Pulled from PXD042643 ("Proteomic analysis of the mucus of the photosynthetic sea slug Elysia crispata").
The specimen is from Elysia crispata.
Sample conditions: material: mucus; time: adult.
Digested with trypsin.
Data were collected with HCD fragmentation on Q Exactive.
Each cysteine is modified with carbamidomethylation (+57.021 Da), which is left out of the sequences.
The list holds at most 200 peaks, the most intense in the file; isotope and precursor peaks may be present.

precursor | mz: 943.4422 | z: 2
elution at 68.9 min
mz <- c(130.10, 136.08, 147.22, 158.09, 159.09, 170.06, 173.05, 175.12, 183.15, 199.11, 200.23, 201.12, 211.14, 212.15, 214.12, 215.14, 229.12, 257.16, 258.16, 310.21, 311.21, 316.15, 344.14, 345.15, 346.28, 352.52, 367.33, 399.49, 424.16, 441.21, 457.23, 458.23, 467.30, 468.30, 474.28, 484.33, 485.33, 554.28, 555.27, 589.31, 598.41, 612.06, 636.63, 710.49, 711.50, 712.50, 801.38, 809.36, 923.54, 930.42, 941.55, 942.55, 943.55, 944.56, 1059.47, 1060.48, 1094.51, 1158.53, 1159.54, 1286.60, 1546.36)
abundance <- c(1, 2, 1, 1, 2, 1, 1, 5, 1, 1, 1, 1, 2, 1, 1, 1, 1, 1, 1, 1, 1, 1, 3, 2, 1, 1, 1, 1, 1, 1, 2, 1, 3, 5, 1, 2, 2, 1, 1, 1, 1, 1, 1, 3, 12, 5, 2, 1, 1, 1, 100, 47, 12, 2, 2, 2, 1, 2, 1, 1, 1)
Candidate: IENGWQVEEPDDWLR
Confidence in the match: 0.90
Formula: C84H120N22O28
Intensity explained: 9%
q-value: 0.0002
From protein: Alpha-1,4 glucan phosphorylase (RRG08_001256, A0AAE1B8T0)
Organism: Elysia crispata
Explained peaks: 158.09 -> y1-NH3 | 159.09 -> imm(W) | 175.12 -> y1 | 215.14 -> a2 | 474.28 -> y3 | 589.31 -> y4 | 801.38 -> y6 | 930.42 -> y7 | 1059.47 -> y8 | 1060.48 -> y8 M+1 | 1158.53 -> y9 | 1159.54 -> y9 M+1 | 1286.60 -> y10